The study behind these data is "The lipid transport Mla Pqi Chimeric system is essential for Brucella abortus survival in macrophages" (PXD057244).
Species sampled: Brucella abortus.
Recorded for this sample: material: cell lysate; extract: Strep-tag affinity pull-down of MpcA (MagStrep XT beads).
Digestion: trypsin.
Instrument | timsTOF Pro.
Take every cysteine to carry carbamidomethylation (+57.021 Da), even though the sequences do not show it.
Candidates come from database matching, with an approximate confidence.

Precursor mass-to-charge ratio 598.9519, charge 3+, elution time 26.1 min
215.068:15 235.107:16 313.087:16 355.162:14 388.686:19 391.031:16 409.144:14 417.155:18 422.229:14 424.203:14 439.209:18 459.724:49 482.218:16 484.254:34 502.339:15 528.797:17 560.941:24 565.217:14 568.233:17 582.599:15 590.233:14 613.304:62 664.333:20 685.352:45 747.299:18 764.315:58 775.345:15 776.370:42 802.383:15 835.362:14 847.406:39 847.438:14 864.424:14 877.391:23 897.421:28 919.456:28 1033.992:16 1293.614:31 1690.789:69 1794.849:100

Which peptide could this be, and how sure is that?
NKDGSFDIAAYEHTAR
Conf.: high, 99%

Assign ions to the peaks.
internal SF: 235.107
y6^2: 388.686
y7^2: 424.203
b8^2: 439.209
y8^2: 459.724
y4: 484.254
y5: 613.304
b7-NH3: 747.299
b7: 764.315
b14^2: 775.345
y6: 776.370
y7: 847.406
b8: 877.391
y11: 1293.614

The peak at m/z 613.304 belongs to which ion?
At m/z 613.304: y5, corresponding to the last 5 residues (EHTAR), charge 1+.

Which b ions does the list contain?
b7, b8 and b14.